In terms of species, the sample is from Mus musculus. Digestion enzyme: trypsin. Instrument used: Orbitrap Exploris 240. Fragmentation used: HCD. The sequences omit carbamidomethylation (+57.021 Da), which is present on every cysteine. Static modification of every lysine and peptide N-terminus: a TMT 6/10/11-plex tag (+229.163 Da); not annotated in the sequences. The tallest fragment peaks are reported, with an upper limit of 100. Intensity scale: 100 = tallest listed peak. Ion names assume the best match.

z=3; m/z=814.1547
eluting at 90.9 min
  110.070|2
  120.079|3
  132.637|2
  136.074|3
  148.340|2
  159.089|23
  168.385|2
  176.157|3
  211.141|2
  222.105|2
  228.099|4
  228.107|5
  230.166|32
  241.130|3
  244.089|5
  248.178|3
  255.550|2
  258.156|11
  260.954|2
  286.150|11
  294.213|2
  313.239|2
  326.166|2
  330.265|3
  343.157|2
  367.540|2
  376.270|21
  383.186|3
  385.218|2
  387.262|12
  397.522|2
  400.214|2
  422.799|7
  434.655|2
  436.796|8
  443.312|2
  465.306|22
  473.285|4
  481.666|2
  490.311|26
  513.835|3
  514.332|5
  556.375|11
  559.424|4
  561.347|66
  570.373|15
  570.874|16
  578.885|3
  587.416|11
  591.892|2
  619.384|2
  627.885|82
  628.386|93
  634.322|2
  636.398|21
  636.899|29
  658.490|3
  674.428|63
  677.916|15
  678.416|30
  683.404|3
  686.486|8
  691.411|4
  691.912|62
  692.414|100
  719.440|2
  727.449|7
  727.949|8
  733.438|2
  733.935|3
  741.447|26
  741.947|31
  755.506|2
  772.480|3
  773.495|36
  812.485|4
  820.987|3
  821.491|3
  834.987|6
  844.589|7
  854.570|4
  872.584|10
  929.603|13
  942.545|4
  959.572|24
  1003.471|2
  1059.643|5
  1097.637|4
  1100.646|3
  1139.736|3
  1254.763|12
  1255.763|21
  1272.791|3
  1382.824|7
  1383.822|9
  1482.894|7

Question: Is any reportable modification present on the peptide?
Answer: None to report.

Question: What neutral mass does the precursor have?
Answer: 2439.442 Da, the result of (m/z minus 1.00728) times 3.

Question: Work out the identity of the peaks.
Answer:
376.270 → y1+
490.311 → y2+
561.347 → y3+
674.428 → y4+
773.495 → y5+
959.572 → y6+
587.416 → b1+
294.213 → b1++
686.486 → b2+
387.262 → b3++
872.584 → b4+
436.796 → b4++
929.603 → b5+
465.306 → b5++
513.835 → b6++
1139.736 → b7+
570.373 → b7++
1254.763 → b8+
627.885 → b8++
1382.824 → b9+
691.912 → b9++
741.447 → b10++
473.285 → y2-NH3+
942.545 → y6-NH3+
755.506 → b3-H2O+
854.570 → b4-H2O+
683.404 → b9-NH3++
559.424 → a1+
658.490 → a2+
844.589 → a4+
211.141 → int PL
244.089 → int DQ
258.156 → int VW-CO
286.150 → int VW
326.166 → int PLD
343.157 → int DQV
383.186 → int GPLD
385.218 → int VWV
159.089 → W immonium
230.166 → cleaved tag
570.874 → b7++ iso1
628.386 → b8++ iso1
692.414 → b9++ iso1
741.947 → b10++ iso1
1383.822 → b9+ iso1

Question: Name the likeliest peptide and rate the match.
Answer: KVSVGPLDQVWVIANK 99%

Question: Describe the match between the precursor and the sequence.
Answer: The calculated m/z is 814.1680, so the error is -16.3 ppm.